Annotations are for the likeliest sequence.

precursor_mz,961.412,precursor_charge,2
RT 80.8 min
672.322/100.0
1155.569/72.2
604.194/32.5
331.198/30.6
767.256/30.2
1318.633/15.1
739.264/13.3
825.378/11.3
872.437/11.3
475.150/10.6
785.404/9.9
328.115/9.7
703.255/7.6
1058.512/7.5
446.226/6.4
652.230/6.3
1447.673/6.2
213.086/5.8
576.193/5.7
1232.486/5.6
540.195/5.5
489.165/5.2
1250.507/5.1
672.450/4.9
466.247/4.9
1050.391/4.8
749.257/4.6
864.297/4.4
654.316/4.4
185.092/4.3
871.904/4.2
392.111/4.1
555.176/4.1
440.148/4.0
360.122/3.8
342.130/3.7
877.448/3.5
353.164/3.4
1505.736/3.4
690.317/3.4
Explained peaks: 331.198: y3 +PSK, 446.226: y4 +D, 672.322: y6 +PE, 785.404: y7 +I, 872.437: y8 +S, 1058.512: y9 +W, 1155.569: y10 +P, 1318.633: y11 +Y, 1447.673: y12 +E, 213.086: b2 +DP, 328.115: b3 +D, 475.150: b4 +M(ox), 604.194: b5 +E, 767.256: b6 +Y, 1050.391: b8 +PW, 1250.507: b10 +SI, 654.316: y6-H2O, 540.195: b5-CH4SO, 703.255: b6-CH4SO, 1232.486: b10-H2O, 185.092: a2, 576.193: a5, 739.264: a6, 342.130: internal PED, 360.122: internal PDM(ox), 392.111: internal DM(ox)E, 440.148: internal M(ox)EY, 489.165: internal PDM(ox)E, 555.176: internal DM(ox)EY, 652.230: internal PDM(ox)EY
Peptide call: DPDM(ox)EYPWSIPEDPSK (prob. 99%)
Molecular formula: C85H120N18O31S
Bond coverage: 11 of 15
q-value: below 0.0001
Precursor neutral mass: 1920.809 Da

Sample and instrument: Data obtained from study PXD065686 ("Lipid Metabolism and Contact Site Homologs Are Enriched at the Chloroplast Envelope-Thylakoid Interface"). Source species: Lathyrus oleraceus. The sample: material: chloroplast membrane fraction; extract: sucrose gradient membrane fraction, in-gel tryptic digest. Digestion of the proteins employed trypsin. Acquired on Orbitrap Eclipse.